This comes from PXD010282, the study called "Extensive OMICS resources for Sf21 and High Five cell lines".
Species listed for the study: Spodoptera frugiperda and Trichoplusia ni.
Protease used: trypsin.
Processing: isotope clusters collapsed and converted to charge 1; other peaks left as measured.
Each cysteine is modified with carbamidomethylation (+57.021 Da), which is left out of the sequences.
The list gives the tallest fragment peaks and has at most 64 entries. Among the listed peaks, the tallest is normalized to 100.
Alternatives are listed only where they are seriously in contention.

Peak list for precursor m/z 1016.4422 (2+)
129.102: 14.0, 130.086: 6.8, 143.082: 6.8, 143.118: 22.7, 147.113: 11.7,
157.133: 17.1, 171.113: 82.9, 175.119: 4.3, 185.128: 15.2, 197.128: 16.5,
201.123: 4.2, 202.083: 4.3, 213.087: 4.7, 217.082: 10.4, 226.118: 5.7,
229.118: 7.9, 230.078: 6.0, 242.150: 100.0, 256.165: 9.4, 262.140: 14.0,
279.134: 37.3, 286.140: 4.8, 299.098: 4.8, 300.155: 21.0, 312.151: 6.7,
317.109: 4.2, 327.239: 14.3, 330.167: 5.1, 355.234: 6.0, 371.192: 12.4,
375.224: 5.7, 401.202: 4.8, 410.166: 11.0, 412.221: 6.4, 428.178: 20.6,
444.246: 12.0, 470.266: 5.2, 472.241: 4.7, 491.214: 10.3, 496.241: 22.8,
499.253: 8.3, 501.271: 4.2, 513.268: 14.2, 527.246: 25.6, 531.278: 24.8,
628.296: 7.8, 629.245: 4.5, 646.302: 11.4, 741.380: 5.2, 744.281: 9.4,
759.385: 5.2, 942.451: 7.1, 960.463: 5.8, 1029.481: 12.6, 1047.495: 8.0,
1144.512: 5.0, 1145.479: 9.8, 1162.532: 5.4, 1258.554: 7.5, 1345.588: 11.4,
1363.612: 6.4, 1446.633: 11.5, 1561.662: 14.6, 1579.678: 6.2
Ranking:
- VAALDTSNDSSNLDSS[+79.9663]LDK	85%
- VAALDTSNDSSNLDS[+79.9663]SLDK	10%
These differ only in where the modification sits.
Modified residues: phosphorylation on S16 | Calculated monoisotopic mass: 2030.8681 Da | Precursor error: +0.8 ppm | Explained intensity: 62% | Bonds covered: 8 of 18 | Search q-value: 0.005 | Precursor neutral mass: 2030.870 Da
Fragment ions (best match):
- 242.150: b3
- 171.113: b2
- 531.278: y5-98
- 143.118: a2
- 300.155: int. ALD
- 157.133: int. AL-28
- 185.128: int. AL
- 327.239: a4
- 129.102: y1-18
- 262.140: y2
- 371.192: int. AALD
- 444.246: y4-98
- 147.113: y1
- 646.302: y6-98
- 217.082: int. DT
- 1145.479: y10
- 256.165: int. AAL
- 744.281: y6
- 1047.495: y10-98
- 229.118: int. LD
- 130.086: y1-17
- 143.082: int. AA
- 1579.678: y15-98
- 230.078: int. ND
- 355.234: b4
- 960.463: y9-98
- 375.224: y3
- 1162.532: y11-98
- 759.385: y7-98
- 330.167: int. LDT
- 299.098: int. SND-18
- 401.202: int. ALDT
- 202.083: int. SN
- 201.123: int. LD-28
- 317.109: int. SND